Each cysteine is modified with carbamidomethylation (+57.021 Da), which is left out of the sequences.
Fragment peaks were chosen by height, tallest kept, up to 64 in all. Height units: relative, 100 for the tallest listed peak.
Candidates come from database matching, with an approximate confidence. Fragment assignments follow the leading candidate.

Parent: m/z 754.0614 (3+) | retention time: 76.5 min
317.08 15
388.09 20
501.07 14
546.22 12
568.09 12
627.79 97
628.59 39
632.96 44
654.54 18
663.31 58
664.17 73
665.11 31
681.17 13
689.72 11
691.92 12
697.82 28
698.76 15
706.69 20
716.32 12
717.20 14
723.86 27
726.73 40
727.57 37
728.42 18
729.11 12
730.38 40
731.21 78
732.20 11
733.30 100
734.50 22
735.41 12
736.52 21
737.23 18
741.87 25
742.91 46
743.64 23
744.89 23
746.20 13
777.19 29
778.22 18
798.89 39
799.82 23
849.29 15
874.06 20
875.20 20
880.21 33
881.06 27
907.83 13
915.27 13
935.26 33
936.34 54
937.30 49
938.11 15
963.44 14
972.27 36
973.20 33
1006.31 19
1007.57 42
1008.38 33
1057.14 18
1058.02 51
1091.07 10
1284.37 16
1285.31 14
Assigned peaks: {"317.08": "y3+", "388.09": "y4+", "501.07": "y5+", "664.17": "y6+", "777.19": "y7+", "935.26": "y9+", "1006.31": "y10+", "546.22": "b11++", "627.79": "b12++", "663.31": "b13++", "706.69": "b14++", "798.89": "b16++", "880.21": "b17++", "972.27": "b19++", "1007.57": "b20++", "1058.02": "b21++", "697.82": "b14-H2O++", "733.30": "b15-H2O++", "963.44": "b19-H2O++", "665.11": "y6+ isotope", "778.22": "y7+ isotope"}
Putative peptide: VPVTM(ox)FGGTANYASALYLAAVK
Confidence: 0.90
Formula: C104H162N24O30S | Theoretical neutral mass: 2259.1609 Da | Share of listed intensity explained: 43%

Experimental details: The protein sample was treated with trypsin for digestion. Fragmentation by CID. Fragment tolerance: 0.5 m/z.